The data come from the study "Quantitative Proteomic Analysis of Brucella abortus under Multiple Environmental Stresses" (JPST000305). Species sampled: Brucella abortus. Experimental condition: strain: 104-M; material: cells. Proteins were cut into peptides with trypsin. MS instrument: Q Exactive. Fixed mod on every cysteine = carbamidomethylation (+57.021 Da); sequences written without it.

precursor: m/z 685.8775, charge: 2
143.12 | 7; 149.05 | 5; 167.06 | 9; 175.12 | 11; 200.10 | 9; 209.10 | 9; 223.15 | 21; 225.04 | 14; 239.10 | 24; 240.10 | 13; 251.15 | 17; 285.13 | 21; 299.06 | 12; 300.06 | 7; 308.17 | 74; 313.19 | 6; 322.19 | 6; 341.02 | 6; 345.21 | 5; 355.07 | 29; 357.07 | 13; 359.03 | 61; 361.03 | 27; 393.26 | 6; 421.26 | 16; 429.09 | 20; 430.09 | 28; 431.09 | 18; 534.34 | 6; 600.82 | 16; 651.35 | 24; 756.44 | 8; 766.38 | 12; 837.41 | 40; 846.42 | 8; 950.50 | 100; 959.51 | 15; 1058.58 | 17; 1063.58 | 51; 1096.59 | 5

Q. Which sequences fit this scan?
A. VAHIIADAIYER - 99%

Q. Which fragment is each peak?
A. y8 at 950.50; b3 at 308.17; y9 at 1063.58; y7 at 837.41; y5 at 651.35; internal-HI at 251.15; y10++ at 600.82; b4 at 421.26; y6 at 766.38; y1 at 175.12; internal-AH at 209.10; a2 at 143.12; internal-AHI at 322.19; a4 at 393.26; b5 at 534.34

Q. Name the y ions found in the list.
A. y1, y5, y6, y7, y8, y9 and y10.

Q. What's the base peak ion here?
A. For m/z 950.50, the assignment is y8: the last 8 residues (IADAIYER), charge 1+.

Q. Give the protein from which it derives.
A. Tol-Pal system protein TolB (tolB, Q57BI3), residues 153 to 164.